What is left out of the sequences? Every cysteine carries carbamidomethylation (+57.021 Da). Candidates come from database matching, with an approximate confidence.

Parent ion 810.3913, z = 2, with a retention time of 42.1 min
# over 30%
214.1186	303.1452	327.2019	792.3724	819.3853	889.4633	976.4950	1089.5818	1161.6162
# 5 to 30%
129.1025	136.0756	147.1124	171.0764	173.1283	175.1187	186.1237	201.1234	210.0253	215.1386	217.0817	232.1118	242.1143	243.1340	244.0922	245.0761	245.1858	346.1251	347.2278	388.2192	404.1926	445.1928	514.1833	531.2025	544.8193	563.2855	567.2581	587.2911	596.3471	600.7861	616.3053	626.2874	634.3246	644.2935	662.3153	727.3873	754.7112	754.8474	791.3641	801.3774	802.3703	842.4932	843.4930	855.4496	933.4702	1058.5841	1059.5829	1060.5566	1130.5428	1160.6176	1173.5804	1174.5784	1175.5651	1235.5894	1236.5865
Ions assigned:
y1-H2O	129.10
y1	147.11
b2	217.08
b3	346.13
y3	347.23
b5-NH3	514.18
b5	531.20
b6	644.29
precursor-H2O++	801.38
y8	889.46
y9	976.50
y10	1089.58
y11	1160.62
Peptide matches:
1. TDENALSGNEELTVK (confident, 99%)
PTMs: none
Monoisotopic mass: 1618.7686 Da
Mass error: -0.3 ppm
Intensity explained: 26%
Cleavages seen: 8 of 14
From protein: Endoplasmin (HSP90B1, P14625)
Taxon: Homo sapiens
Termini: one end was not made by the enzyme
Order not shown by the fragments: T1-D2, G8-L12, T13-V14

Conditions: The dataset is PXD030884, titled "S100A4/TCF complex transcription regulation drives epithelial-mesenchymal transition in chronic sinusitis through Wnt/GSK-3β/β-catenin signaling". Source organism: Homo sapiens. Sample details: material: nasal mucosa tissue; clinical group: chronic rhinosinusitis. The peptides come from proteins digested with trypsin. Tandem mass spectra were obtained on Q Exactive HF by means of HCD fragmentation.